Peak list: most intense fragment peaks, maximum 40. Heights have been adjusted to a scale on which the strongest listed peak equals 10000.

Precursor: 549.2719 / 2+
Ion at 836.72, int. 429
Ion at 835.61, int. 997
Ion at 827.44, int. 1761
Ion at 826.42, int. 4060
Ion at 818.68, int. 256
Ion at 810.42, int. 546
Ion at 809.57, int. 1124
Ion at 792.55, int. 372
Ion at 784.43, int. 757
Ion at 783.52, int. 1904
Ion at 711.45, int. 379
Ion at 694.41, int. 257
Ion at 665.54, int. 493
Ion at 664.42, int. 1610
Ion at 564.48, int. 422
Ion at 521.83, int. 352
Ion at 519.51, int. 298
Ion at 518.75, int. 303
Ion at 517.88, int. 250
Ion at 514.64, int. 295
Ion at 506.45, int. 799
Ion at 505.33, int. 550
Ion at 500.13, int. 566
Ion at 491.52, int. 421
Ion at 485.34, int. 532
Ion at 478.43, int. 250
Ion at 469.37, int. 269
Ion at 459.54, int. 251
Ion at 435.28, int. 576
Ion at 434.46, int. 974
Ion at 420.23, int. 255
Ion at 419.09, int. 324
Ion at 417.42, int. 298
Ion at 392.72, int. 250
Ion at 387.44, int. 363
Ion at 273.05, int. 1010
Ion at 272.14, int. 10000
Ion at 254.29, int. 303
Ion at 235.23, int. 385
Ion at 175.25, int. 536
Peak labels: 175.25 y1 +R, 272.14 y2 +P, 387.44 y3 +D, 664.42 y5 +NY, 792.55 y6 +K, 478.43 y7²⁺ +Y, 434.46 b3 +[Carbamyl]-VYK, 711.45 b5 +NY, 826.42 b6 +D, 254.29 y2-H2O, 417.42 b3-NH3, 694.41 b5-NH3, 809.57 b6-NH3, 665.54 y5+i, 810.42 b6-NH3+i, 827.44 b6+i
Best match: [Carbamyl]-VYKNYDPR
Probability: 0.50
Next best: VYK[Carbamyl]NYDPR [0.35]
Same sequence; the site is what is uncertain.

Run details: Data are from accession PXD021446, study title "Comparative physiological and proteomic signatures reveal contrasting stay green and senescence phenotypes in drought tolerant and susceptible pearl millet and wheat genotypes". The study covers Triticum aestivum and [Pennisetum] glaucum subsp. monodii. Comparative physiological and proteomic study of drought stress responses in drought-tolerant and susceptible genotypes of pearl millet (843-22B, ICTP8203) and wheat (White Fife, TRI 5630). Roots, leaves and seeds were collected from well-watered control and drought-stressed plants with four biological replicates per condition to define stay-green and senescence proteome signatures. SDS/phenol protein extraction, SDS-PAGE pre-fractionation, in-gel trypsin digestion; 1 µg peptides on EASY-Spray C18 50 cm column, 90 min gradient, nESI-MS/MS on LTQ Orbitrap Elite, top-20 CID data-dependent acquisition; NSAF label-free quantification. Recorded for this sample: extract: total protein, SDS-PAGE pre-fractionated, in-gel tryptic digest. Proteolysis was carried out with trypsin. Fragmentation was carried out by CID, with LTQ Orbitrap Elite as the instrument. Fragment masses are of low resolution, good to about 0.5 m/z.